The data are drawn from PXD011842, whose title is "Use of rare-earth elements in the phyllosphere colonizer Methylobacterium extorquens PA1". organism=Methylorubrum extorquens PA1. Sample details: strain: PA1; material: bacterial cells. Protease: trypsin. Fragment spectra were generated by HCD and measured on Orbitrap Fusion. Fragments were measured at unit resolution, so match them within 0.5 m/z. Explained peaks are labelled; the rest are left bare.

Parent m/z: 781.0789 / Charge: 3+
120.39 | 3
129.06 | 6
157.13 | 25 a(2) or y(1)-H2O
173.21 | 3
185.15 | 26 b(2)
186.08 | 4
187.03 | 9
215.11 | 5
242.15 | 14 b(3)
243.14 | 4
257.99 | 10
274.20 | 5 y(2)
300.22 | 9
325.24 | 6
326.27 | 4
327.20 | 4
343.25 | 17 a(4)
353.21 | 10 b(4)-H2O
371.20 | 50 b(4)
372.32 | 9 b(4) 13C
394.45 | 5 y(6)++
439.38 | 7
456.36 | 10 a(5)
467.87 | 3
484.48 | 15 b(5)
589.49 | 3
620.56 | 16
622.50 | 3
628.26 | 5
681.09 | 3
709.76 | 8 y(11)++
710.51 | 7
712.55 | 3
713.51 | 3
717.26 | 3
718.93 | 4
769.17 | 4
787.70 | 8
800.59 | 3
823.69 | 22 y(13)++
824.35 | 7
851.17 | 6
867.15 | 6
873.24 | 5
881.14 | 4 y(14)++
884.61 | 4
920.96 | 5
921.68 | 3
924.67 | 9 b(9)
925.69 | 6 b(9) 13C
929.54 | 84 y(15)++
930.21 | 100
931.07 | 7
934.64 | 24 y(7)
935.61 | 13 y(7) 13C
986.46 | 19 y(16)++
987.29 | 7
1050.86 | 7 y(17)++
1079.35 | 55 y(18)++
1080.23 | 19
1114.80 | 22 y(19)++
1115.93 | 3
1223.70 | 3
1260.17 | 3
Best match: IAGEIPDLDRVIDFPWTEVR
ID confidence: confident, 99%
Molecular formula: C107H165N27O32
Calculated mass: 2340.2114 Da
Error: +1.5 ppm
Share of listed intensity explained: 59%
Backbone bonds with an ion: 11 of 19
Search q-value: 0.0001
Stretches of unproven order: L8-D9, R10-D13, P15-E18, V19-R20